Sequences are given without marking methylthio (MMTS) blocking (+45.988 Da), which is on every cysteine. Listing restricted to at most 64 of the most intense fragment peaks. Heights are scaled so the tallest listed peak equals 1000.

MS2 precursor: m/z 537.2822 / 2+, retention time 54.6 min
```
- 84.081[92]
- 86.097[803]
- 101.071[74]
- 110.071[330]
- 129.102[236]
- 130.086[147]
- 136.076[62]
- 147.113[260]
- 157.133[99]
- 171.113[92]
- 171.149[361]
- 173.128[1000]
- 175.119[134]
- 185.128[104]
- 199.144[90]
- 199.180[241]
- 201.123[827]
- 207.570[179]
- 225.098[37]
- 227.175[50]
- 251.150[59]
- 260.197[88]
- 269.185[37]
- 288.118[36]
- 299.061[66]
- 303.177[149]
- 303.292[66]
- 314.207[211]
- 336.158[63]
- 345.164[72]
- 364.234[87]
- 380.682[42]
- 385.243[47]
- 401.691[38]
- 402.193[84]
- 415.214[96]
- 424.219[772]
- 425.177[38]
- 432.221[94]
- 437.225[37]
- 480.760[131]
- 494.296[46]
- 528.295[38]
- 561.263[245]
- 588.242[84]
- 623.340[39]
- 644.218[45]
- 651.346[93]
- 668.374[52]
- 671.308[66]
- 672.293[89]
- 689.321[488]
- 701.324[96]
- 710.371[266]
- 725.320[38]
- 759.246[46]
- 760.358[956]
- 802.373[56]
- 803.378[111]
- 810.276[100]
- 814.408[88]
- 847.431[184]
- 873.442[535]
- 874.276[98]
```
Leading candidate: SLLAQEEQR (confident, 99%)
Modified residues: none | Chemical formula: C44H76N14O17 | Calculated mass: 1072.5513 Da | Mass error: -1.3 ppm | Matched intensity: 56% | Bonds covered: 7 of 8 | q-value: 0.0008 | Protein match: E3 ubiquitin-protein ligase TRIM21 (Trim21, Q62191) | Precursor neutral mass: 1072.550 Da
Annotated peaks:
| m/z | ion |
|---|---|
| 86.097 | imm L/I |
| 101.071 | imm Q |
| 157.133 | internal LA-CO |
| 173.128 | a2 |
| 175.119 | y1 |
| 185.128 | internal LA |
| 199.180 | internal LL-CO |
| 201.123 | b2 |
| 227.175 | internal LL |
| 303.177 | y2 |
| 314.207 | b3 |
| 336.158 | y5-H2O++ |
| 345.164 | y5++ |
| 380.682 | y6++ |
| 385.243 | b4 |
| 432.221 | y3 |
| 437.225 | y7++ |
| 561.263 | y4 |
| 671.308 | y5-H2O |
| 672.293 | y5-NH3 |
| 689.321 | y5 |
| 760.358 | y6 |
| 873.442 | y7 |

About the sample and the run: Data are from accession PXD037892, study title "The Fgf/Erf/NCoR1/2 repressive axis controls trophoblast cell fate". Origin (species): Mus musculus. The study asks how Fgf/Erk signalling inhibition in mouse trophoblast stem cells turns the repressor Erf into a partner of the NCoR1/2 co-repressor complex to drive differentiation. Flag-tagged Erf or Tbl1x was pulled down from nuclear extracts of PD0325901-treated cells and interactors were identified by mass spectrometry. These two runs are Tbl1x-3xFlag pull-downs after PD treatment. Anti-FLAG M2 co-immunoprecipitation from nuclear extracts of Tbl1x-3xFlag trophoblast stem cells; on-bead trypsin/LysC digestion; nano RSLC coupled to Orbitrap Fusion Lumos or Q Exactive HF. The sample: strain: TSGFP trophoblast stem cell line; material: trophoblast stem cells; genotype: Tbl1x-3xFlag overexpression; treatment: PD0325901; dose: 3 µM; extract: anti-FLAG co-immunoprecipitation of nuclear extract, on-bead digest; method: Q Exactive HF. enzyme=trypsin. Fragmentation technique: HCD.